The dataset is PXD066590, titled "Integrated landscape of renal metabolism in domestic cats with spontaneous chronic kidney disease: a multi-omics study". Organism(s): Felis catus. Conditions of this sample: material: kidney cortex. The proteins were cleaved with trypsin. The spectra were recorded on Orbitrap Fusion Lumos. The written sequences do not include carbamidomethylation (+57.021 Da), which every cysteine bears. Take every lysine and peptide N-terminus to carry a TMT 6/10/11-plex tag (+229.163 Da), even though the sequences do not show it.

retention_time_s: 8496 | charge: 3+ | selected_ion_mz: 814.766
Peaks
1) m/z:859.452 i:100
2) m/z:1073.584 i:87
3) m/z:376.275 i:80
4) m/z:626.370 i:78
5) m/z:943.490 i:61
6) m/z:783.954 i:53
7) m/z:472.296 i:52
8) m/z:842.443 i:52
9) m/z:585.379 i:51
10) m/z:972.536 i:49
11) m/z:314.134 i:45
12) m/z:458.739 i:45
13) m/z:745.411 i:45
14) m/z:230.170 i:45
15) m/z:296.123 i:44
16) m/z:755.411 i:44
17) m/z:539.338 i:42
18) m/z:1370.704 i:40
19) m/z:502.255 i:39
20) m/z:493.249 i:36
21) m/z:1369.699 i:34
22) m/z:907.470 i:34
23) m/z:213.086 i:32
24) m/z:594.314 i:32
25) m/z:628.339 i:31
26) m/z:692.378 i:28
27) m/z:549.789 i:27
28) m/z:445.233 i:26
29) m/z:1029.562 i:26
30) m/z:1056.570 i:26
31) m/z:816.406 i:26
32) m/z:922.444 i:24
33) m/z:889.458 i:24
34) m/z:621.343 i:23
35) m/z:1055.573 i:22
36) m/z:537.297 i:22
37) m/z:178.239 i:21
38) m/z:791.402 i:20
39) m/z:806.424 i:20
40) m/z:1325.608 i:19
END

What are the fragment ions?
376.275 = y1, 539.338 = y2, 626.370 = y3, 755.411 = y4, 842.443 = y5, 943.490 = y6, 1056.570 = y7, 1369.699 = y10, 472.296 = b2, 585.379 = b3, 745.411 = b4, 859.452 = b5, 972.536 = b6, 1073.584 = b7, 1055.573 = b7-H2O, 213.086 = int. PD, 296.123 = int. TPD-H2O, 314.134 = int. TPD, 230.170 = whole tag, 1370.704 = y10 M+1

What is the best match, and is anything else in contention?
1. LEICNLTPDTLTSESYK - 99%

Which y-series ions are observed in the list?
y1, y2, y3, y4, y5, y6, y7 and y10.

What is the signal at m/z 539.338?
Ion y2 is the peak at m/z 539.338: the last 2 residues (YK), charge 1+.

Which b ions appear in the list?
b2, b3, b4, b5, b6 and b7.

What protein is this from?
Calpain-2 catalytic subunit (CAPN2, A0ABI7WJN4), residues 338 to 354.